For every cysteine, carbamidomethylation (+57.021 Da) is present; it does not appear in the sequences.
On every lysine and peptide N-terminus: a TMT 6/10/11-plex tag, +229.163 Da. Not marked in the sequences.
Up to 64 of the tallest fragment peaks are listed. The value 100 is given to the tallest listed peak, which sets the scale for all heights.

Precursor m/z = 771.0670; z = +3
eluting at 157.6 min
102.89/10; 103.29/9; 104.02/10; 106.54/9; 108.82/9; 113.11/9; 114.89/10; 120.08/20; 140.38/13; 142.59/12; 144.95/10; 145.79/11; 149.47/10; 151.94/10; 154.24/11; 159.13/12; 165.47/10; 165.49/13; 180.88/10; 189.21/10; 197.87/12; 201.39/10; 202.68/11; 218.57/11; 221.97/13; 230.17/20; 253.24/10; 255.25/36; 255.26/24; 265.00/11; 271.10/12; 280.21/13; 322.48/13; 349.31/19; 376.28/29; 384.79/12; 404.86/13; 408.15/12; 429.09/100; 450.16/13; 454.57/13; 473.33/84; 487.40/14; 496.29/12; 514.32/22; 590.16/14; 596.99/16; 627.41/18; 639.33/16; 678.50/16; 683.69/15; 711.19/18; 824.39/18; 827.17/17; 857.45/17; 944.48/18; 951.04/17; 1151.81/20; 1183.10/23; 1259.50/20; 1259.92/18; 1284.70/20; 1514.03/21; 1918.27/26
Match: VQGLDDSQEFFDIDPK
Confidence: 0.90
Alternatives: none
Error: +0.3 ppm | Explained intensity: 21% | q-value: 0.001
Peak labels: 376.28 [y1], 473.33 [y2], 514.32 [b3], 627.41 [b4], 857.45 [b6], 944.48 [b7], 120.08 [immonium F], 230.17 [whole tag]

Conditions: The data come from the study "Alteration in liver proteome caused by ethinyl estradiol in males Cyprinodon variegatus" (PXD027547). The sample originates from Cyprinodon variegatus. The sample: run type: fraction series; material: liver; sex: male; TMT mix: 5 ethinyl estradiol 100 ng/L pools and 5 solvent control (DMSO) pools; time: 7 days exposure. Protease: trypsin. What were the spectra measured on? LTQ Orbitrap Elite.